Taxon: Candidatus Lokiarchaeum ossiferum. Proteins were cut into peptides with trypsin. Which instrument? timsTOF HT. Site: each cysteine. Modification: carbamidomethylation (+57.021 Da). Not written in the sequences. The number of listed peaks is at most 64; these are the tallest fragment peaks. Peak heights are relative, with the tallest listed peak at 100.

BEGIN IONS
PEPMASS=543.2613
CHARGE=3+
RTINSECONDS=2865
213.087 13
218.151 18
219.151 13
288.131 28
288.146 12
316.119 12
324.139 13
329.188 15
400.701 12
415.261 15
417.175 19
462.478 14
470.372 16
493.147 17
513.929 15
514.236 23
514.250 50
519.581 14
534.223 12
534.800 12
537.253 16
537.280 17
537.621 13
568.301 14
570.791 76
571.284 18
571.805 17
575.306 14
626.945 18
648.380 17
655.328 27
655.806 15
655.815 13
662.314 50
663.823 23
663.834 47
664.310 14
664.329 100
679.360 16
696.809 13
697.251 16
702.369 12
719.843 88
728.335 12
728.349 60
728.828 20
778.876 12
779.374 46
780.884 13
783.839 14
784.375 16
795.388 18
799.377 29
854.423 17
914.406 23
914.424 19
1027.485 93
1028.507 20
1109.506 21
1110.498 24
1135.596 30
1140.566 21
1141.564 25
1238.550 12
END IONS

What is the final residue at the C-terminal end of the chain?
The residue is lysine (K).

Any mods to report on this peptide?
No modifications to list.

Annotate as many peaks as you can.
218.15 -> y2, 329.19 -> y3-H2O, 417.18 -> int TEW, 514.25 -> y8++, 537.25 -> p-H2O+++, 570.79 -> y9++, 662.31 -> y5, 663.82 -> y10++, 696.81 -> b11-H2O++, 719.84 -> y11-NH3++, 728.35 -> y11++, 778.88 -> y12++, 799.38 -> y6, 914.41 -> y7, 1027.49 -> y8, 1140.57 -> y9, 1141.56 -> y9 iso1

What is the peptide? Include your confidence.
ATEWILDHWEEAK
Reliability: confident